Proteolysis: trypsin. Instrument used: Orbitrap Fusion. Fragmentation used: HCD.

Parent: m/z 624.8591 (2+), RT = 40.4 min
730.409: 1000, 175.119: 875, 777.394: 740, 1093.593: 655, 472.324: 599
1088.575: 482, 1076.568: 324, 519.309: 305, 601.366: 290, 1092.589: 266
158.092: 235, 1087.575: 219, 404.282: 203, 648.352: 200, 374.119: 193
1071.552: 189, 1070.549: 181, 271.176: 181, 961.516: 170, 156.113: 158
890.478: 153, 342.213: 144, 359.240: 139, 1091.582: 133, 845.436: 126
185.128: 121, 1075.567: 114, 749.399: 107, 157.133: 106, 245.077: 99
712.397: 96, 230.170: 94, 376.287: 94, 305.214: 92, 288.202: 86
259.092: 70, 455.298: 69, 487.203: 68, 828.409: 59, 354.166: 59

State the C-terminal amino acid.
Arginine, R.

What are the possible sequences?
[+304.2071]-VDEEIALR - 0.99

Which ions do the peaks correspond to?
157.133 -> internal-IA-CO, 158.092 -> y1-NH3, 175.119 -> y1, 185.128 -> internal-IA, 245.077 -> internal-DE, 259.092 -> internal-EE, 271.176 -> y2-NH3, 288.202 -> y2, 305.214 -> cleaved tag, 342.213 -> y3-NH3, 359.240 -> y3, 374.119 -> internal-DEE, 376.287 -> a1, 404.282 -> b1, 455.298 -> y4-NH3, 472.324 -> y4, 487.203 -> internal-DEEI, 519.309 -> b2, 601.366 -> y5, 648.352 -> b3, 712.397 -> y6-H2O, 730.409 -> y6, 749.399 -> a4, 777.394 -> b4, 828.409 -> y7-NH3, 845.436 -> y7, 890.478 -> b5, 961.516 -> b6

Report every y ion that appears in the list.
y1, y2, y3, y4, y5, y6 and y7.

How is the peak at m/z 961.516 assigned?
Identity of m/z 961.516: b6 - the first 6 residues (VDEEIA), charge 1+.

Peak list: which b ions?
b1, b2, b3, b4, b5 and b6.

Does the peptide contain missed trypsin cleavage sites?
The peptide contains none.